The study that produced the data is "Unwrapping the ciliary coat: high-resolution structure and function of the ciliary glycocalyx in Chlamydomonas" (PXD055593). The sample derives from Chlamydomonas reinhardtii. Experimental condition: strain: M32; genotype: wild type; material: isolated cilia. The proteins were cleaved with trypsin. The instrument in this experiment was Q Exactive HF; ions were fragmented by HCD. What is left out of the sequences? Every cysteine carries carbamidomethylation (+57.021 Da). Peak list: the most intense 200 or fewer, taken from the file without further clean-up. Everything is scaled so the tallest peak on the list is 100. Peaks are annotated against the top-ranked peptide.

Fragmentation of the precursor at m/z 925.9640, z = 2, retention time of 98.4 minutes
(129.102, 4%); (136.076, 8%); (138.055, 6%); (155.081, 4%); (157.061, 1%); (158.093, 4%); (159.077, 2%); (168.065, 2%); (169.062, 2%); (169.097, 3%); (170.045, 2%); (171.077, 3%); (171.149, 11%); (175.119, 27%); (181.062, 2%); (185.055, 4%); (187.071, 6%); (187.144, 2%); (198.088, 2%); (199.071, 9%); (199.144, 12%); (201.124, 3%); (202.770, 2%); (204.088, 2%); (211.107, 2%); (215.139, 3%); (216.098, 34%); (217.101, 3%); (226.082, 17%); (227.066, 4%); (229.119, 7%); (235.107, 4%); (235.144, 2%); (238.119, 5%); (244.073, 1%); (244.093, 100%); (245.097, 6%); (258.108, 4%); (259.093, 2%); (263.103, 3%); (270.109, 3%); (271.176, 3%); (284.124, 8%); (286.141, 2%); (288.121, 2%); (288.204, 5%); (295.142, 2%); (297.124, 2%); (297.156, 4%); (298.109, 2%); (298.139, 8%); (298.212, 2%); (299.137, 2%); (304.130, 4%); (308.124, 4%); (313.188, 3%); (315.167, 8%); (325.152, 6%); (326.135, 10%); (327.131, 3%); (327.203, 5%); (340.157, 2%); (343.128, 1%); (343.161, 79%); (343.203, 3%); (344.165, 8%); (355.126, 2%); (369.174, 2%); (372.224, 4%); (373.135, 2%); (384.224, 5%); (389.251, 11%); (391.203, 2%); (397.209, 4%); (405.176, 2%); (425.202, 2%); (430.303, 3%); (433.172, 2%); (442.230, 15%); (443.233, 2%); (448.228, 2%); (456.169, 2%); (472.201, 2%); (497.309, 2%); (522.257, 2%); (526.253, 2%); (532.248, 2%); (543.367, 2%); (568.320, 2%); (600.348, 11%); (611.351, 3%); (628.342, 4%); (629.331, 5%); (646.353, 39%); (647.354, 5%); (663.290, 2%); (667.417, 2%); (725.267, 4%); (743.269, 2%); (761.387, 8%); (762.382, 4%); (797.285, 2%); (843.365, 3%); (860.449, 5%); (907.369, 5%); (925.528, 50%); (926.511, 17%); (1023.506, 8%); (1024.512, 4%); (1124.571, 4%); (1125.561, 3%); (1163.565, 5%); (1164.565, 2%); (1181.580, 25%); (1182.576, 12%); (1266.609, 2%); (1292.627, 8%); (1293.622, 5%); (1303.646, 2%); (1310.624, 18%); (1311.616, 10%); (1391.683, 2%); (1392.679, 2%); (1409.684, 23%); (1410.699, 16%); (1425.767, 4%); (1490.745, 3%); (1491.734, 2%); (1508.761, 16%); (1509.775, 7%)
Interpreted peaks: y1 +R 175.119, y2 +I 288.204, y3 +T 389.251, y5 +QE 646.353, y6 +D 761.387, y7 +V 860.449, y8 +Y 1023.506, y10 +GT 1181.580, y11 +E 1310.624, y12 +V 1409.684, y13 +V 1508.761, b2 +NE 244.093, b3 +V 343.161, b4 +V 442.230, y1-NH3 158.093, y2-NH3 271.176, y3-NH3 372.224, y5-H2O 628.342, y5-NH3 629.331, y10-H2O 1163.565, y12-H2O 1391.683, y13-H2O 1490.745, b2-H2O 226.082, b2-NH3 227.066, b3-H2O 325.152, b3-NH3 326.135, b4-NH3 425.202, a2 216.098, a3 315.167, int(GT) 159.077, int(EG-H2O) 169.062, int(VV-CO) 171.149, int(EG) 187.071, int(TI-CO) 187.144, int(VV) 199.144, int(EV-CO) 201.124, int(EV-H2O) 211.107, int(TI) 215.139, int(EV) 229.119, int(QE) 258.108, int(EGT-H2O) 270.109, int(VEG) 286.141, int(EGT) 288.121, int(VVV) 298.212, int(DQE-H2O) 355.126, int(DQE) 373.135, int(VDQE) 472.201, imm. Y 136.076, a2+i 217.101, b2+i 245.097, b3+i 344.165, b4+i 443.233, y5+i 647.354, y8+i 1024.512, y10-H2O+i 1164.565, y10+i 1182.576, y11+i 1311.616, y12-H2O+i 1392.679, y12+i 1410.699, y13+i 1509.775
First choice: NEVVVEGTYVDQETIR
Confidence: secure, 99%
Elemental formula: C79H127N21O30; Precursor mass error: +4.1 ppm; Intensity explained: 69%; Bond coverage: 12 of 15; Observed mass: 1849.913 Da; Order taken from the database: N1-E2, G7-T8, Q12-E13